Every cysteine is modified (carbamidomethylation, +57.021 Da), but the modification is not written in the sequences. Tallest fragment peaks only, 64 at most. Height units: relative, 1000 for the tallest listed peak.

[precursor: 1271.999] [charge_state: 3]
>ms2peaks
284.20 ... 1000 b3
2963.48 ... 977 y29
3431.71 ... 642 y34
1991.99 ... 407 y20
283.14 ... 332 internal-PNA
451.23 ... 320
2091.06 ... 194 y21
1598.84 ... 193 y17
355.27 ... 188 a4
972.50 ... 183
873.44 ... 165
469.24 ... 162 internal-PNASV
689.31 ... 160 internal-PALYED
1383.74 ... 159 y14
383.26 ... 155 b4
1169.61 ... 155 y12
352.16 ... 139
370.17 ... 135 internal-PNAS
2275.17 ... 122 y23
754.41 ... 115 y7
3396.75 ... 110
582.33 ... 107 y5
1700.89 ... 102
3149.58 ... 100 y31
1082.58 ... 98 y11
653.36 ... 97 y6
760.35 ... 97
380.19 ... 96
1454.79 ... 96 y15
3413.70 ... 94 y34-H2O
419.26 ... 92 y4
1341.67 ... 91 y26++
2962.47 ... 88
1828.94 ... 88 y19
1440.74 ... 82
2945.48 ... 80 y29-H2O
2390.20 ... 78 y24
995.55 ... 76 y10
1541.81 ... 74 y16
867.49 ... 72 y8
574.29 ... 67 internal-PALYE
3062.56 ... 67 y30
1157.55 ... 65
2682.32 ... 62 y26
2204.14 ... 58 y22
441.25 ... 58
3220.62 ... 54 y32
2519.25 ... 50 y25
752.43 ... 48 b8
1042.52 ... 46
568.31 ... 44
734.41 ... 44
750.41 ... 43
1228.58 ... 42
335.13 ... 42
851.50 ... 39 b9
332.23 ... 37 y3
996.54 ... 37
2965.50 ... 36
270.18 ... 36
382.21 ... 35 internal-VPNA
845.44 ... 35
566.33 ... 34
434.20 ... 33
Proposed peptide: VAIVPNASVPALYEDALVYETGSAITSSGALTAYSGKK - 99%
Mods: none | Explained intensity: 78% | Bonds covered: 27 of 37 | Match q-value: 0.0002 | Residues whose order the peaks leave open: V1-I3, P5-N6, P10-L12, E20-T21, I25-T26, G29-A30, G36-K38

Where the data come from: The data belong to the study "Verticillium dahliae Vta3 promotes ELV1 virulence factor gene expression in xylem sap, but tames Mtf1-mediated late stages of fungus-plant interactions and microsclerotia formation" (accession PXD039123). The sample was taken from Verticillium dahliae JR2. The study examines how the transcription factor Vta3 of the tomato wilt fungus Verticillium dahliae controls virulence genes and the regulator Mtf1. For proteomics, GFP-Trap pull-downs from the wild type, a free-GFP strain and a Vta3-GFP strain tested whether Mtf1 co-purifies with Vta3. Experimental condition: strain: JR2; material: mycelium; medium: potato dextrose medium; time: 5 days growth; extract: GFP-Trap pull-down eluate. Cleavage enzyme: trypsin. The data come from Q Exactive HF. The software merged each recognised isotope cluster into one peak at charge 1.